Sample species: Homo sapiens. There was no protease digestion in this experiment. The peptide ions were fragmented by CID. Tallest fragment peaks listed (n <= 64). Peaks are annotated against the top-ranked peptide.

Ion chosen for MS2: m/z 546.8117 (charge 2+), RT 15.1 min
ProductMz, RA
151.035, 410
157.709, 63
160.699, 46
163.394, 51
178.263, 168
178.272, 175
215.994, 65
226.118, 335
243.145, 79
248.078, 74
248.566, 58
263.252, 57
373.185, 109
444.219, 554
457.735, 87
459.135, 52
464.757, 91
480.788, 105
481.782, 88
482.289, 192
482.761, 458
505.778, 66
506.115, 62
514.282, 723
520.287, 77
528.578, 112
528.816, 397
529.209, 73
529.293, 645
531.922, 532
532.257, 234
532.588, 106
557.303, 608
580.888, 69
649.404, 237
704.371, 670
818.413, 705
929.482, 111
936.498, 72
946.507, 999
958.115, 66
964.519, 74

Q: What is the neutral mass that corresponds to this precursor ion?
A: 1091.609 Da, where the mass equals 2 times (m/z − 1.00728).

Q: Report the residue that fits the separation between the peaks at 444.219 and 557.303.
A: It works out to 113.084, which fits leucine or isoleucine (L/I) (residue mass 113.084).

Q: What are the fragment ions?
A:
| m/z | ion |
|---|---|
| 649.404 | y5 |
| 444.219 | b4 |
| 557.303 | b5 |
| 704.371 | b6 |
| 818.413 | b7 |
| 946.507 | b8 |
| 929.482 | b8-NH3 |
| 464.757 | b8-H2O 2+ |
| 243.145 | internal-NK |

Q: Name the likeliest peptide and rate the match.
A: {"RSAEIFNKK": 0.99}

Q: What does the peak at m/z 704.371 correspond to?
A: The identity of the m/z 704.371 peak is b6: the first 6 residues (RSAEIF), charge 1+.